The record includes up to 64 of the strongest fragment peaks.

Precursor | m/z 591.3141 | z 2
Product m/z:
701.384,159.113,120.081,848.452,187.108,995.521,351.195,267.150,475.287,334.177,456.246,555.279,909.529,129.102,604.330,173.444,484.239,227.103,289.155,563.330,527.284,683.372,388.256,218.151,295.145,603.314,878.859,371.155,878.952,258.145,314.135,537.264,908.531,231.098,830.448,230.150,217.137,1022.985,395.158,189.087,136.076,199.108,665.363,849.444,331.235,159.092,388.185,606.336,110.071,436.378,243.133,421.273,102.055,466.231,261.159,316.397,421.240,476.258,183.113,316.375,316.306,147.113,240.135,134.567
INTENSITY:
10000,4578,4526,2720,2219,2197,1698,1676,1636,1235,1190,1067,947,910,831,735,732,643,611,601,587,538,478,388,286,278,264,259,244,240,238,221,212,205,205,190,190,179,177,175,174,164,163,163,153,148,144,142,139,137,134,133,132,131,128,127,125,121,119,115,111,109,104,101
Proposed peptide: SVFFPESGLAK, probability 0.99
Modified residues: none | Calculated monoisotopic mass: 1180.6128 Da | Precursor error: +0.7 ppm | Intensity explained: 81% | Bond coverage: 9 of 10 | Protein: Centriole and centriolar satellite protein OFD1 (OFD1, O75665) | Location: 92-102 | Species: Homo sapiens | Measured neutral mass: 1180.614 Da | Order taken from the database: S1-V2
Assigned peaks: 701.384: y7 | 159.113: a2 | 120.081: imm(F) | 848.452: y8 | 187.108: b2 | 995.521: y9 | 351.195: y7++ | 267.150: internal FF-CO | 475.287: y5 | 334.177: b3 | 555.279: internal PESGLA | 129.102: y1-H2O | 604.330: y6 | 484.239: internal PESGL | 227.103: internal PE | 683.372: y7-H2O | 388.256: y4 | 218.151: y2 | 295.145: internal FF | 371.155: internal PESG | 258.145: internal SGL | 314.135: internal PES | 830.448: y8-H2O | 199.108: internal PE-CO | 331.235: y3 | 102.055: imm(E) | 147.113: y1 | 240.135: internal SGL-H2O

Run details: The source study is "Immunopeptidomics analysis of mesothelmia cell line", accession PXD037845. Sampled organism(s): Homo sapiens. Protease treatment was omitted before the peptides were measured. The instrument used was Orbitrap Fusion.